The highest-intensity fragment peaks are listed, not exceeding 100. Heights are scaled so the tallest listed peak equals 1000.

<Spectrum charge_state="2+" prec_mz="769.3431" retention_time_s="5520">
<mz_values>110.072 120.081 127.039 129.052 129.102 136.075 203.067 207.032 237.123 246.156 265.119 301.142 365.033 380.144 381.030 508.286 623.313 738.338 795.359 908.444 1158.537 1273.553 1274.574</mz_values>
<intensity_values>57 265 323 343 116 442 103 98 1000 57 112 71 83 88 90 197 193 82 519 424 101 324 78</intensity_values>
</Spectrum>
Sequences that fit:
  TYDSYLGDDYVRA (99%)
Modifications: none | Calculated monoisotopic mass: 1536.6733 Da | Protein match: Serotransferrin (TF, Q29443) | Location: 671-683 | Protein's organism: Bos taurus | Precursor neutral mass: 1536.672 Da | Order not fixed by the main ion series: T1-Y2, S4-Y5, Y10-V11, R12-A13
Interpreted peaks:
mz,ion
136.075,Y immonium
203.067,int. DS
237.123,a2
246.156,y2
265.119,b2
380.144,b3
508.286,y4
623.313,y5
738.338,y6
795.359,y7
908.444,y8
1158.537,y10

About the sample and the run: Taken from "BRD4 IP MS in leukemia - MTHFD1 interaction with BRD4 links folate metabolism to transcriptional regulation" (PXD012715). Biological source: Homo sapiens. Sample details: material: nuclear extract of leukemia cells; extract: BRD4 immunopurification, on-bead digest. Cleaved with trypsin. Spectra were acquired by HCD fragmentation; the instrument was Q Exactive.